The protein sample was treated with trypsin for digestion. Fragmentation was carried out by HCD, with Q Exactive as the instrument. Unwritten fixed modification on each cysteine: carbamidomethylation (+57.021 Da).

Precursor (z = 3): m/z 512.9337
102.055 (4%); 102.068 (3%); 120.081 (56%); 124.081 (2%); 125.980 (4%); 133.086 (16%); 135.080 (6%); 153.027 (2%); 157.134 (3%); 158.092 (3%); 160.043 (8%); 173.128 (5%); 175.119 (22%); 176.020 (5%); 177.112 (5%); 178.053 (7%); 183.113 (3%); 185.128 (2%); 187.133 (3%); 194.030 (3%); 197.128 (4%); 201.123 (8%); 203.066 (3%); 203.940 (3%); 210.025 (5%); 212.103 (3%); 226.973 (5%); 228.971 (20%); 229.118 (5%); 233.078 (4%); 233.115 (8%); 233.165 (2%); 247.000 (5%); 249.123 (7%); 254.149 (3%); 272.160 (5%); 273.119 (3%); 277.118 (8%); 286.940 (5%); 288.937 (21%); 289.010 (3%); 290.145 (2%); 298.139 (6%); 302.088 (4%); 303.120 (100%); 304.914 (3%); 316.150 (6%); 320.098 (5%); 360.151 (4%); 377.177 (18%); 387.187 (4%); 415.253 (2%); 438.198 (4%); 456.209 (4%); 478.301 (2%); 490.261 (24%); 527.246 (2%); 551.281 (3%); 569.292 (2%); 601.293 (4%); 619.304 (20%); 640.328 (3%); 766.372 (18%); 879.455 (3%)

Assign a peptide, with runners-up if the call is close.
LDSLASALFEISDR
Estimated probability: 0.99
Alternative assignments: nothing close

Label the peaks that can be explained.
102.055 is immonium E | 120.081 is immonium F | 158.092 is y1-NH3 | 175.119 is y1 | 201.123 is a2 | 229.118 is b2 | 254.149 is SLA-H2O internal | 272.160 is SLA internal | 273.119 is y2-NH3 | 290.145 is y2 | 298.139 is b3-H2O | 316.150 is b3 | 360.151 is y3-NH3 | 377.177 is y3 | 387.187 is DSLA internal | 490.261 is y4 | 569.292 is b6-H2O | 601.293 is y5-H2O | 619.304 is y5 | 640.328 is b7-H2O | 766.372 is y6 | 879.455 is y7

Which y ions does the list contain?
y1, y2, y3, y4, y5, y6 and y7.

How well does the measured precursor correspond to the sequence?
The m/z should be 512.9350 in theory, so the error is -2.5 ppm.